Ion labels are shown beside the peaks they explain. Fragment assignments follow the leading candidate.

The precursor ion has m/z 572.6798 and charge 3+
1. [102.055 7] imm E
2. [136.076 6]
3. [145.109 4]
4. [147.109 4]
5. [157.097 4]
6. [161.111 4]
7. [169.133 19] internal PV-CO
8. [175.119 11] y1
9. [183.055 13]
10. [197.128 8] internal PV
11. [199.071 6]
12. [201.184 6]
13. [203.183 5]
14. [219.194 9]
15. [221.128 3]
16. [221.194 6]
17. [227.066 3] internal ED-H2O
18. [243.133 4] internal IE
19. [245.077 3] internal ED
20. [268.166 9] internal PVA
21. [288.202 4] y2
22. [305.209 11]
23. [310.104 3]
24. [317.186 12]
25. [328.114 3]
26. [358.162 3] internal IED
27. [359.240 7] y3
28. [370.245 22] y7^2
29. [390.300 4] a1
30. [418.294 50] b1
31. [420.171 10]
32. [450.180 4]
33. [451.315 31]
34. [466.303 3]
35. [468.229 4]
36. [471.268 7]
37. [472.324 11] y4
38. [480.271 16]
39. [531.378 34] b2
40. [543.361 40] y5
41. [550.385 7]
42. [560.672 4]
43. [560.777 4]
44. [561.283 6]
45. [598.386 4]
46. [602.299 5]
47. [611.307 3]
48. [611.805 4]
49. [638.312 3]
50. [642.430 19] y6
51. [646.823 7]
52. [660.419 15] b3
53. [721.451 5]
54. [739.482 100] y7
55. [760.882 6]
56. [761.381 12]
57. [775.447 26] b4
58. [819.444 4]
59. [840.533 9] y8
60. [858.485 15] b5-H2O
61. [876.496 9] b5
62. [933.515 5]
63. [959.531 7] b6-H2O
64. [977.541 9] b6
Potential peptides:
- [iTRAQ8plex]-LIEDTTPVALAIR, probability 99%
Formula: C70[13C]7H134N19[15N]O23 | Calculated mass: 1715.0136 Da | Mass error: +2.3 ppm | Matched intensity: 64% | Backbone bonds with an ion: 12 of 12 | Species: Phaeodactylum tricornutum | Order taken from the database: none

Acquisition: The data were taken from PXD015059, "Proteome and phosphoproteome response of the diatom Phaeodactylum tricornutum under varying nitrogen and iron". The origin of the sample is Phaeodactylum tricornutum. Experimental condition: material: cells. The protease used was trypsin. Acquisition was done on LTQ Orbitrap Velos.